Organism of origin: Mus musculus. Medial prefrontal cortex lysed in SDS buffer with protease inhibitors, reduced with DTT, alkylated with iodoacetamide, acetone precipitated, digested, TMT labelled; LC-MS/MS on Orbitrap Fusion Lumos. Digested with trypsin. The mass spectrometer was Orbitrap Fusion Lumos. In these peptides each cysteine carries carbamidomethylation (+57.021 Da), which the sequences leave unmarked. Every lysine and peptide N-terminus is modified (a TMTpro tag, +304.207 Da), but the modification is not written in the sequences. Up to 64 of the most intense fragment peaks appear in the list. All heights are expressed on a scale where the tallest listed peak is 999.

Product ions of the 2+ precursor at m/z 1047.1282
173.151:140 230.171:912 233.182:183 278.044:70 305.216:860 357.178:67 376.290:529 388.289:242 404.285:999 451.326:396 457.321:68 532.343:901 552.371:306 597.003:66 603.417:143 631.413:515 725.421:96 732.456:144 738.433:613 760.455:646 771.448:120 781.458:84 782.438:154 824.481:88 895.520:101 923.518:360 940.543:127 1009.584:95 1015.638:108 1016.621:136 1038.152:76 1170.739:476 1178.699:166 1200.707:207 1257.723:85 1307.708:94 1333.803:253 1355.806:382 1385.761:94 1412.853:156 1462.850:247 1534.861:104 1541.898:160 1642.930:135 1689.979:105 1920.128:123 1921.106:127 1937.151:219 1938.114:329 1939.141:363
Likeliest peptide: VQVEYKGETK (high)
Mods: only the fixed ones
Molecular formula: C76[13C]21H160N16[15N]6O27
Monoisotopic mass: 2092.2350 Da
Intensity explained: 65%
Cleavages seen: 9 of 9
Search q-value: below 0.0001
Protein match: Heat shock cognate 71 kDa protein (Hspa8, P63017)
Location: 103-112
Organism: Mus musculus
Stretches of unproven order: none
Ions assigned: b1 404.285; b2 532.343; cleaved tag 305.216; b4 760.455; y4 738.433; a1 376.290; b3 631.413; y5 1170.739; y1 451.326; b5 923.518; y2 552.371; y6 1333.803; y7 1462.850; b8 1541.898; b7 1412.853; int(EYKG) 782.438; a4 732.456; a3 603.417; b9 1642.930; b8²⁺ 771.448; y9 1689.979; a5 895.520; int(EYK) 725.421; y8²⁺ 781.458; int(QVE) 357.178